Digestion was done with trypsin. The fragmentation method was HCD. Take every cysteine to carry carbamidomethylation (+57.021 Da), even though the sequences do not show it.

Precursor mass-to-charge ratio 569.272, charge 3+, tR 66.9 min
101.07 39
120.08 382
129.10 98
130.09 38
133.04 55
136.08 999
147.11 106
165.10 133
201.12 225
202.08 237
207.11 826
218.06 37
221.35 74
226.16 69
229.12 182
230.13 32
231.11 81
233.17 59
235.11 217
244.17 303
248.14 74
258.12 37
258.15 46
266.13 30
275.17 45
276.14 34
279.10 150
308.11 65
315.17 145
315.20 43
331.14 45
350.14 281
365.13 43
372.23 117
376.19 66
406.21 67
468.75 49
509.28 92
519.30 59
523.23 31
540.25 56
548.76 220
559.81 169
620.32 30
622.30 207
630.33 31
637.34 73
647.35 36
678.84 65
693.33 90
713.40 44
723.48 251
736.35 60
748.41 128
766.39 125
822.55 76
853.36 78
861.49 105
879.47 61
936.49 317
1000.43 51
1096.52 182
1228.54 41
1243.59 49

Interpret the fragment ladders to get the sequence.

The precursor ion at m/z 569.272 carries charge 3+, so its neutral mass is 1704.794 Da.

Start at 19.018 (water plus a proton) and follow the y series from the C-terminus:
y1 147.11: +128.09 = K
y2 244.17: +97.06 = P
y3 315.20: +71.03 = A
y4 372.23: +57.03 = G
y5 509.28: +137.05 = H
y6 637.34: +128.06 = Q
y7 766.39: +129.05 = E
y8 879.47: +113.08 = L/I
y9 936.49: +57.02 = G
y10 1096.52: +160.03 = C(+57.02)
y11 1243.59: +147.07 = F
Step from the last y ion to MH+: 462.21 = a gap, not read here

Reading the b ions from the N-terminus, with a proton (1.007) as the start:
b2 235.11: +234.10 = possibly A + Y, or F + S, or H + P (order not shown)
b3 350.14: +115.03 = D

Joining the ladders at b 350.14 and y 1243.59: 113.08 = L/I

Partial sequence: (234.10 Da)DLFCGLEQHGAPK. I and L are not distinguished.

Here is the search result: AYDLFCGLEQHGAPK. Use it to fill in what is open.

AY accounts for the 234.10 gap (calc. 234.100).
Total: 1704.793 Da calculated, 1704.794 Da from the precursor.

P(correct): 0.99
Assignments: y1 147.11, y2 244.17, y3 315.20, y4 372.23, y5 509.28, y6 637.34, y7 766.39, y8 879.47, y9 936.49, y9^2 468.75, y10 1096.52, y10^2 548.76, y11 1243.59, y11^2 622.30, y12^2 678.84, y13^2 736.35, b2 235.11, b3 350.14, y1-18 129.10, y1-17 130.09, y2-18 226.16, y6-17 620.32, y10-17^2 540.25, a2 207.11, internal-DL-28 201.12, internal-CG 218.06, internal-DL 229.12, internal-QH 266.13, internal-YD 279.10, internal-FC 308.11, internal-CGL 331.14, internal-FCG 365.13, internal-DLF 376.19, immonium Q 101.07, immonium F 120.08, immonium C(cam) 133.04, immonium Y 136.08
Likely co-fragmented peptide: QFLTQLMQK (2+), giving y2 275.17, b2 276.14, y3 406.21, y4 519.30, y5 647.35, y6 748.41, y7 861.49